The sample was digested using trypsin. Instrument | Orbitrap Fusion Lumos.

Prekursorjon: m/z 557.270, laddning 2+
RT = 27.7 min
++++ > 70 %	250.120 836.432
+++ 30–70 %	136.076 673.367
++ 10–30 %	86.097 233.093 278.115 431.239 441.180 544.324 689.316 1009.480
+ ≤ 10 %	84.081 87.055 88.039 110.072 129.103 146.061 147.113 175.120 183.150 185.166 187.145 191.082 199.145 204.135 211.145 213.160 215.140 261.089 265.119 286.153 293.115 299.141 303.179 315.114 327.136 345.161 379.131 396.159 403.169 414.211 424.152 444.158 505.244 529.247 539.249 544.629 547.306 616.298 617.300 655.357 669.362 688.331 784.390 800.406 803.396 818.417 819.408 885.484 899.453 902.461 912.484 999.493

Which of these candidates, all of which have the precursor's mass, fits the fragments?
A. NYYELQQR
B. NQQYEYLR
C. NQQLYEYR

Choose A, NYYELQQR.

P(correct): 0.99
Interpreted peaks: 836.432 y6; 250.120 a2; 673.367 y5; 136.076 imm(Y); 544.324 y4; 278.115 b2; 431.239 y3; 441.180 b3; 86.097 imm(L/I); 175.120 y1; 655.357 y5-H2O; 819.408 y6-NH3; 299.141 int(YY-CO); 303.179 y2; 327.136 int(YY); 261.089 b2-NH3; 286.153 y2-NH3; 293.115 int(YE); 999.493 y7; 414.211 y3-NH3; 424.152 b3-NH3; 265.119 int(YE-CO); 87.055 a1; 818.417 y6-H2O